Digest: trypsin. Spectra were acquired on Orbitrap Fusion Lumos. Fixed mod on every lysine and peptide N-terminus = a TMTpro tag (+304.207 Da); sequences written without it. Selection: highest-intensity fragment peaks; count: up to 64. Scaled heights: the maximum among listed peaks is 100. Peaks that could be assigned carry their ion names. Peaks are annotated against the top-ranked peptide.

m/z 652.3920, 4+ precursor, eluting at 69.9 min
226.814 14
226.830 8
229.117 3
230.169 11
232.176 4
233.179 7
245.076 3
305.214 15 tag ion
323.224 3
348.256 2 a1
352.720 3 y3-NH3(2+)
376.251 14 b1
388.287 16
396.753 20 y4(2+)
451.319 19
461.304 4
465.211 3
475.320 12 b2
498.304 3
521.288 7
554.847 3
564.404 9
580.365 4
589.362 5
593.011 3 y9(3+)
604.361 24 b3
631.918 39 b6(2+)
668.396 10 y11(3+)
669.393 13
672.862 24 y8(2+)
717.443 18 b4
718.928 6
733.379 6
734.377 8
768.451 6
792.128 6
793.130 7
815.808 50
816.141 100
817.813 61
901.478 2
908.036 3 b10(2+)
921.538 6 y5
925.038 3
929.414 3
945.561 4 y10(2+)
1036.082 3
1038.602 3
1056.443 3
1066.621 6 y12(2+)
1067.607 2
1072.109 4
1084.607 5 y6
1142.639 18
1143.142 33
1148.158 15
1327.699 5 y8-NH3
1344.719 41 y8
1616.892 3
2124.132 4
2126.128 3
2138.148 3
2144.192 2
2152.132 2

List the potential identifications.
* AVELLKPYYEANKR	firm

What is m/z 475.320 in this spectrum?
m/z 475.320 represents b2, namely the first 2 residues (AV), charge 1+.

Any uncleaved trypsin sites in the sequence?
1, after K13.

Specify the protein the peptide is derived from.
Soluble lytic murein transglycosylase (Bd2711, Q6MJQ8), residues 249 to 262.

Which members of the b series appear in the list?
b1, b2, b3, b4, b6 and b10.